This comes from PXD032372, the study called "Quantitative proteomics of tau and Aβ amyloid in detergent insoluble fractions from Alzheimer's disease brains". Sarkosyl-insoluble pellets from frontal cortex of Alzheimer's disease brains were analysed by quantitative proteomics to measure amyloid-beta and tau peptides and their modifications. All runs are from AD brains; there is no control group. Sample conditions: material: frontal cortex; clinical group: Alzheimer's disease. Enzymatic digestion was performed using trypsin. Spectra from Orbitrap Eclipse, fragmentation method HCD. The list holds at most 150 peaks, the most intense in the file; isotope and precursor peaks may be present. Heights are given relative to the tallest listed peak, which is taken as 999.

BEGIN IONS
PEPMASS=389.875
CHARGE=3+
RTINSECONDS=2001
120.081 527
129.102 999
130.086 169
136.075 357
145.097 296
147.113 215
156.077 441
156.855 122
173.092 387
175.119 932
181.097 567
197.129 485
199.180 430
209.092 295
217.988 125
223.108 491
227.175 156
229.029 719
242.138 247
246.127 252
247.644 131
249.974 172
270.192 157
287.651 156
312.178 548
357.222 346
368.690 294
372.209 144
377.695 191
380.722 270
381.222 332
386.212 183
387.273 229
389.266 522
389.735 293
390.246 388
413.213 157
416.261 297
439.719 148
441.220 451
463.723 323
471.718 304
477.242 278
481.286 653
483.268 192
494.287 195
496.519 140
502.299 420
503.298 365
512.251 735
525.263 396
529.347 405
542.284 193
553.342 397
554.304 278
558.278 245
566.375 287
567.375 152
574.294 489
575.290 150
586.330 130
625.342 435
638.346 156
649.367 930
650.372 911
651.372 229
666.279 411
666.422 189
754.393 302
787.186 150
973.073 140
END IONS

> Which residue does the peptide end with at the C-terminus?
Arginine, i.e. R.

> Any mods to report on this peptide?
No reportable modification.

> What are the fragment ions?
175.119,y1
512.251,y4
312.178,y2
441.220,y3
625.342,y5
525.263,b5-H2O
368.690,y6-H2O++
377.695,y6++
413.213,y7++
638.346,b6-H2O

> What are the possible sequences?
1. QLTAELAEHR (prob. 99%)

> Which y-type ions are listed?
y1, y2, y3, y4, y5, y6 and y7.

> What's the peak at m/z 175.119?
The identity of the m/z 175.119 peak is y1: the last residue (R), charge 1+.